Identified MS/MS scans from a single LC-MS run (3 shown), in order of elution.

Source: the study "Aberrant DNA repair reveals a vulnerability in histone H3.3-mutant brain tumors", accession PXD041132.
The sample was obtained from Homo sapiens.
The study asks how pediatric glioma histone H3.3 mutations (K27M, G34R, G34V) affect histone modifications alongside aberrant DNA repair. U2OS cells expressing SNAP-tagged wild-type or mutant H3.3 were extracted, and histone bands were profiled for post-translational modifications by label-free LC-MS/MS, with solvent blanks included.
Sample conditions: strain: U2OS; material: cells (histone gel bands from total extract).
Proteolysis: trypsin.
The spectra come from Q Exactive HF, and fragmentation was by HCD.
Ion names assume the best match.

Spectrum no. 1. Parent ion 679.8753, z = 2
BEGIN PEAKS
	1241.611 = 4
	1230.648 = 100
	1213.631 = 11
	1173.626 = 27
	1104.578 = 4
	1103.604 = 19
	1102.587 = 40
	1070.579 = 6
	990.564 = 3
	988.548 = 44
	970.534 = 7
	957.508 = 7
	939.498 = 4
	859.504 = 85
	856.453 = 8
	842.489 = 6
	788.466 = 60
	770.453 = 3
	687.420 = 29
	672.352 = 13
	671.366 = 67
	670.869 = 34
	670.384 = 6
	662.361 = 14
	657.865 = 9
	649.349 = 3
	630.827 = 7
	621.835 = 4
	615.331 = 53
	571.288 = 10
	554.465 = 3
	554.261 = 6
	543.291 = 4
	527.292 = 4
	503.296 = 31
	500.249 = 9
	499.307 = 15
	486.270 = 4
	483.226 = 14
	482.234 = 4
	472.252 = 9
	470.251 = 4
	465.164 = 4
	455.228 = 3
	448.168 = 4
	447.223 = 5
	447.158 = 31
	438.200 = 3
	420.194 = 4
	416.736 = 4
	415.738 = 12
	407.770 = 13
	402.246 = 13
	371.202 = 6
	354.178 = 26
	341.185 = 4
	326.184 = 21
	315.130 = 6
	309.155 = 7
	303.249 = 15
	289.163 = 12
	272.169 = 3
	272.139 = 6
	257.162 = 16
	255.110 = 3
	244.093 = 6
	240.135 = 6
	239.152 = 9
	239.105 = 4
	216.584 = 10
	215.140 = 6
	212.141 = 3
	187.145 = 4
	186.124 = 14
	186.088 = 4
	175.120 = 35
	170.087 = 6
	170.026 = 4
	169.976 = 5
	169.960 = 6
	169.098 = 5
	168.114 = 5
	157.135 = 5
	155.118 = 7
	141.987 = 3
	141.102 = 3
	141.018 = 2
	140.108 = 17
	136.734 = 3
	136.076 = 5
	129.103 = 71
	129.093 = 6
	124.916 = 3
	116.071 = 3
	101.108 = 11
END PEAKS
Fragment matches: y1 +R (175.12), y2 +N (289.16), y3 +L (402.25), y4 +T (503.30), y5 +K[Propionyl] (687.42), y6 +T (788.47), y7 +A (859.50), y8 +E (988.55), y9 +N (1102.59), y10 +A (1173.63), y11 +G (1230.65), b2 +KG (186.12), b3 +A (257.16), b4 +N (371.20), b5 +E (500.25), b6 +A (571.29), b8 +TK[Propionyl] (856.45), b9 +T (957.51), y2-NH3 (272.14), y4-NH3 (486.27), y6-H2O (770.45), y8-H2O (970.53), y9-NH3++ (543.29), y11-NH3 (1213.63), b2-H2O (168.11), b2-NH3 (169.10), b3-H2O (239.15), b3-NH3 (240.14), b4-NH3 (354.18), b5-H2O (482.23), b5-NH3 (483.23), b6-NH3 (554.26), b9-H2O (939.50), b9-H2O++ (470.25), a1 (101.11), a5 (472.25), prec-H2O++ (670.87), prec-NH3++ (671.37), internal-AN (186.09), internal-TL-CO (187.15), internal-TL (215.14), internal-NE (244.09), internal-ANE (315.13)
Best match: KGANEATK[Propionyl]TLNR
Posterior probability: 90%
Modified residues: propionylation on K8; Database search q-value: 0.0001; Order not fixed by the main ion series: none

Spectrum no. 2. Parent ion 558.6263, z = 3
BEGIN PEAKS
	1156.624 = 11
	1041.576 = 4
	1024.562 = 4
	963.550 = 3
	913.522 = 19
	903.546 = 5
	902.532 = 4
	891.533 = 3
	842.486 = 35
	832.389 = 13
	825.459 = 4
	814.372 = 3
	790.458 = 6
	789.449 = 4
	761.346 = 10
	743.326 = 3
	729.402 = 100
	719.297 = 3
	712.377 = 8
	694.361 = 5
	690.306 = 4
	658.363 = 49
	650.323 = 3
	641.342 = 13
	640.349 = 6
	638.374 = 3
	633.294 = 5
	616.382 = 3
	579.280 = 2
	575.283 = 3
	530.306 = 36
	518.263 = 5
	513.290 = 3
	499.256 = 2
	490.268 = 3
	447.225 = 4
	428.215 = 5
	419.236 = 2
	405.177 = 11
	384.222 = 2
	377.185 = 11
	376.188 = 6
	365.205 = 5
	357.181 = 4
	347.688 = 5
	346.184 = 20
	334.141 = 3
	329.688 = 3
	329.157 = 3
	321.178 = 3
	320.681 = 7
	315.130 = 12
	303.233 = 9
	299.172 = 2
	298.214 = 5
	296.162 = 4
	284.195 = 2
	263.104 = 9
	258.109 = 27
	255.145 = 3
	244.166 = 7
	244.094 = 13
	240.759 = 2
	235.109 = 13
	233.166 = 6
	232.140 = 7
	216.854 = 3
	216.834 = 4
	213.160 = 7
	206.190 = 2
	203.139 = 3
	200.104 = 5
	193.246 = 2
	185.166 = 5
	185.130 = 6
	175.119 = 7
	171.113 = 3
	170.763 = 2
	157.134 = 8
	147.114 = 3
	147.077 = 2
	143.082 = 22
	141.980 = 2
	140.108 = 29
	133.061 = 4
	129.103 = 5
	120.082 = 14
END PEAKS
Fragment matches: y1 +R (175.12), y2 +G (232.14), y3 +N (346.18), y4 +K[Propionyl] (530.31), y5 +Q (658.36), y5++ (329.69), y6 +A (729.40), y6++ (365.21), y7 +L (842.49), y8 +A (913.52), y9 +Q (1041.58), y10 +D (1156.62), b2 +AA (143.08), b3 +D (258.11), b4 +F (405.18), b5 +I (518.26), b6 +D (633.29), b7 +Q (761.35), b8 +A (832.39), y3-NH3 (329.16), y5-NH3 (641.34), y6-NH3 (712.38), y7-NH3 (825.46), y9-NH3 (1024.56), b8-H2O (814.37), a4 (377.19), a5 (490.27), internal-AL-CO (157.13), internal-AL (185.13), internal-QA (200.10), internal-DF-CO (235.11), internal-DQ (244.09), internal-DF (263.10), internal-K[Propionyl]N (299.17), internal-DQA (315.13), internal-ADF (334.14), internal-DFI (376.19), internal-AQK[Propionyl] (384.22), internal-IDQA (428.22), internal-ADFI (447.23), F immonium (120.08)
Best match: AADFIDQALAQK[Propionyl]NGR
Posterior probability: 90%
Modified residues: propionylation on K12; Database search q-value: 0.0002; Order not fixed by the main ion series: none

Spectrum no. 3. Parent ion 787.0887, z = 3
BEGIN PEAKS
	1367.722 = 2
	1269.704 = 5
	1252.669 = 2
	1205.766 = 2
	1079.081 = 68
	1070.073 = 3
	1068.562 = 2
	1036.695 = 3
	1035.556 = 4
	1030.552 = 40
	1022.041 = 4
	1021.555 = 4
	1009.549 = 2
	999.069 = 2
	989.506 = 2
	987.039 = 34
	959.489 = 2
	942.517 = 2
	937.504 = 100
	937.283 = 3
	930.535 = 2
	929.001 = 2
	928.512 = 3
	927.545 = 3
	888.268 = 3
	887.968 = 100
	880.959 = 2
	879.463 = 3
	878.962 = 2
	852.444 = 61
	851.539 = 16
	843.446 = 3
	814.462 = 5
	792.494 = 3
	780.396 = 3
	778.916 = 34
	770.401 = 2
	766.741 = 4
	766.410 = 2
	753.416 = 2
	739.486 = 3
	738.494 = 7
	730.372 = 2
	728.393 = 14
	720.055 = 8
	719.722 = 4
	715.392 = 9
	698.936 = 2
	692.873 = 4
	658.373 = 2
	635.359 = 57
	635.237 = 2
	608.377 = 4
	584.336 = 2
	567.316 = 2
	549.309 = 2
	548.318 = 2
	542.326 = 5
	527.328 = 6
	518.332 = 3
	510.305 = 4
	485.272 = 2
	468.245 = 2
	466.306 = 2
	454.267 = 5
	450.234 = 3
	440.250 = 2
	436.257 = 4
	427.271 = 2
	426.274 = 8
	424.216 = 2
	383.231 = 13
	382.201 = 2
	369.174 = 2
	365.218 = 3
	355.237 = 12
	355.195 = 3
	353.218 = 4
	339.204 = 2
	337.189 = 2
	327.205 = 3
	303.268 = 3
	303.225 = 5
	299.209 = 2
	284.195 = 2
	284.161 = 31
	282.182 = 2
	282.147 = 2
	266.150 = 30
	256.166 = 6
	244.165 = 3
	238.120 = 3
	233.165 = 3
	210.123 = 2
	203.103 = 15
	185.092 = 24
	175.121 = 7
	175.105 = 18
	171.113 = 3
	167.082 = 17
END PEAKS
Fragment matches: y1 +R (175.12), y4 +PAK[Propionyl] (527.33), y5 +M (658.37), y6 +G (715.39), y7 +V (814.46), y8 +L (927.55), y9++ +R (542.33), y11 +GE (1269.70), y11++ (635.36), y12++ +D (692.87), y13++ +A (728.39), y14++ +T (778.92), y15++ +F (852.44), y16++ +A (887.97), y17++ +V (937.50), y18++ +V (987.04), y19++ +S (1030.55), y20++ +P (1079.08), y20+++ (719.72), b2 +TT (203.10), y4-NH3 (510.31), y12-NH3 (1367.72), y14-NH3++ (770.40), y15-H2O++ (843.45), y16-H2O++ (878.96), y16-NH3++ (879.46), y19-H2O++ (1021.56), y19-NH3++ (1022.04), y20-H2O++ (1070.07), b2-H2O (185.09), b3-H2O (282.15), b4-H2O (369.17), b5-H2O (468.25), b6-H2O (567.32), a2 (175.11), internal-VA (171.11), internal-AK[Propionyl] (256.17), internal-PSV-H2O (266.15), internal-PSV (284.16), internal-PAK[Propionyl] (353.22), internal-PSVV (383.23), internal-PSVVA (454.27), y20+++ 13C (720.06)
Best match: TTPSVVAFTADGERLVGMPAK[Propionyl]R
Posterior probability: 85%
Modified residues: propionylation on K21; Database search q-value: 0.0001; Order not fixed by the main ion series: G12-E13, P19-K21